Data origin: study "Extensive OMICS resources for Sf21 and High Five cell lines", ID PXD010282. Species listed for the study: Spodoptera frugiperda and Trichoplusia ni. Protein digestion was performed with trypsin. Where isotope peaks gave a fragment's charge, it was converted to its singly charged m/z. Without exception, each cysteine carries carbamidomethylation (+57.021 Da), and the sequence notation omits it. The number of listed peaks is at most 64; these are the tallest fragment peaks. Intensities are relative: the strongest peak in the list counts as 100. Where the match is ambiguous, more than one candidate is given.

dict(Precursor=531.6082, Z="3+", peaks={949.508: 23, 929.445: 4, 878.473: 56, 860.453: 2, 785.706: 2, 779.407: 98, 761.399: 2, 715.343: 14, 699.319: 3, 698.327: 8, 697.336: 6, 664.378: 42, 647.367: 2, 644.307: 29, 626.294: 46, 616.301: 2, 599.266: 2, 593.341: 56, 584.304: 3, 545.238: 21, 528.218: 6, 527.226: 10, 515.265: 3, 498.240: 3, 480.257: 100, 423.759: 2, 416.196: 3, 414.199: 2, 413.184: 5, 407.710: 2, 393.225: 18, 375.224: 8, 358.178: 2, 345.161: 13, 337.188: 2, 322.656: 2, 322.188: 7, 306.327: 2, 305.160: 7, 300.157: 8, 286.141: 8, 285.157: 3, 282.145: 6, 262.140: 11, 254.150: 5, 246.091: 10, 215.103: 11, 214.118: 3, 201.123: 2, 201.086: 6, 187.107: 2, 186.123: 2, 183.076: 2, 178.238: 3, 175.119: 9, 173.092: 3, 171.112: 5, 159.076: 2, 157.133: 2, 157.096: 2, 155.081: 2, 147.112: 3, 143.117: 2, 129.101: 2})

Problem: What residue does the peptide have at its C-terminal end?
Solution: R (arginine).

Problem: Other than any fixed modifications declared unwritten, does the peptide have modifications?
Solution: Modifications to report: none.

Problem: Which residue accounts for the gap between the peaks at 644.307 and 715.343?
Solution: That is a gap of 71.036, so it matches alanine (A) (residue mass 71.037).

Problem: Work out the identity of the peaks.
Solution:
  175.119 y1+
  322.188 y2+
  393.225 y3+
  480.257 y4+
  593.341 y5+
  664.378 y6+
  779.407 y7+
  878.473 y8+
  949.508 y9+
  201.086 b2+
  300.157 b3+
  545.238 b5+
  644.307 b6+
  715.343 b7+
  929.445 b9+
  305.160 y2-NH3+
  761.399 y7-H2O+
  183.076 b2-H2O+
  282.145 b3-H2O+
  413.184 b4-H2O+
  527.226 b5-H2O+
  626.294 b6-H2O+
  697.336 b7-H2O+
  173.092 a2+
  143.117 AV-CO internal
  159.076 SA internal
  171.112 AV internal
  186.123 NV-CO internal
  187.107 VD-CO internal
  201.123 LS internal
  214.118 NV internal
  215.103 VD internal
  246.091 MN internal
  285.157 NVA internal
  286.141 AVD internal
  345.161 VMN internal
  416.196 AVMN internal

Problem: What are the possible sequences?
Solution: EAVMNVAVDALSAFR [0.99]